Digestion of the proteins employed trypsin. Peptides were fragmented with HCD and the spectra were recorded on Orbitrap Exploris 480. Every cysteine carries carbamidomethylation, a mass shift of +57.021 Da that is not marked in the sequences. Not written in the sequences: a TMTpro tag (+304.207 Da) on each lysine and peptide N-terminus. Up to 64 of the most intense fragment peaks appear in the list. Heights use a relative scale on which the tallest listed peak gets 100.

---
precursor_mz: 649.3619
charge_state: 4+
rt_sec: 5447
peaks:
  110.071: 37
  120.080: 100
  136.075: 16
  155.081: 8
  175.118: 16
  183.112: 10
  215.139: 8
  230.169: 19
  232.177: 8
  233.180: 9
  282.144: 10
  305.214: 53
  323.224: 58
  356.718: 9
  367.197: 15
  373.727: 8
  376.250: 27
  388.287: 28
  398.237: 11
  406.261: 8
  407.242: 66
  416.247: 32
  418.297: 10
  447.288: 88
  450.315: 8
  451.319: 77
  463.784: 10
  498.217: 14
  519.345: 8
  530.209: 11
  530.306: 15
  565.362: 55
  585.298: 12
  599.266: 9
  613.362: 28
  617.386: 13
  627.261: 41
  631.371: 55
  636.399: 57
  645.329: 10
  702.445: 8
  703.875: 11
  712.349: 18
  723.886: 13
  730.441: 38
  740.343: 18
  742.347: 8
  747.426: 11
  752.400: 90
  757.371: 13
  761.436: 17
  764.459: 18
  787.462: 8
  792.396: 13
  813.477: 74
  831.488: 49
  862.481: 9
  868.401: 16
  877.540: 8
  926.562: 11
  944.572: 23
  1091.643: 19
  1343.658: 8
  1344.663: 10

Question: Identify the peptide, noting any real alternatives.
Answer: AAPSVTLFPPSSEELQANK
Certainty: high, 99%

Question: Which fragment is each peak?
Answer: 120.080 -> F immonium, 215.139 -> internal TL, 282.144 -> internal PPS, 305.214 -> intact tag, 376.250 -> b(1), 447.288 -> b(2), 451.319 -> y(1), 498.217 -> internal PPSSE, 530.209 -> internal PSSEE, 565.362 -> y(2), 613.362 -> b(4)-H2O, 627.261 -> internal PPSSEE, 631.371 -> b(4), 636.399 -> y(3), 702.445 -> a(5), 703.875 -> y(10)(2+), 730.441 -> b(5), 747.426 -> y(4)-NH3, 752.400 -> y(11)(2+), 764.459 -> y(4), 813.477 -> b(6)-H2O, 831.488 -> b(6), 877.540 -> y(5), 926.562 -> b(7)-H2O, 944.572 -> b(7), 1091.643 -> b(8)

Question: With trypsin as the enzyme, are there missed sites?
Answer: None were missed.